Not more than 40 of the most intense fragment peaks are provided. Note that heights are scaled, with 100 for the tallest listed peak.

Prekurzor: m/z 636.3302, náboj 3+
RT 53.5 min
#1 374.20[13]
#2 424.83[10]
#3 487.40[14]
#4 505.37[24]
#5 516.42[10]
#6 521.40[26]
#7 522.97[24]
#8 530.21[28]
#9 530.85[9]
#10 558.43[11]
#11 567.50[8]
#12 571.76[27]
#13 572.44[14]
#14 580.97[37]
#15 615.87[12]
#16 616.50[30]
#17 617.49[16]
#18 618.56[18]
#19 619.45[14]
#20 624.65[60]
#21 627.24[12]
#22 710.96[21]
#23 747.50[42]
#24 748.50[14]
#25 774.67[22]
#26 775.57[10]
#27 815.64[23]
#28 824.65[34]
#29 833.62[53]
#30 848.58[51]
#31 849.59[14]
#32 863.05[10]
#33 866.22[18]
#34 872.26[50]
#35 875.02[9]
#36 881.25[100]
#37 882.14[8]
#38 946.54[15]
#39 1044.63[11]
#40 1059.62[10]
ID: GTGDKTTIGDLTMEQVLK, secure
Mods: none
Bonds covered: 9 of 17
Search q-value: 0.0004
Neutral mass: 1905.969 Da
Fragment ions:
  424.83 y7^2
  487.40 y4
  521.40 b11-H2O^2
  567.50 y10^2
  580.97 b12^2
  616.50 y5
  617.49 y5 13C
  710.96 b14^2
  747.50 y6
  748.50 y6 13C
  815.64 b16-H2O^2
  824.65 b16^2
  848.58 y7
  849.59 y7 13C
  866.22 y16-H2O^2
  872.26 b17-H2O^2
  875.02 y16^2
  881.25 b17^2
  946.54 b10
  1059.62 b11

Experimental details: Recorded for this sample: run type: fraction series; organism: Methanosaeta and Candidatus Velamenicoccus archaeovorus (enrichment culture); material: cells; medium: methanogenic medium with limonene as carbon source; fraction: gel slice 10. Peptides were produced with trypsin as the protease. MS2 spectra: CID, acquired on LTQ Orbitrap Velos. Fragment tolerance: 0.5 m/z.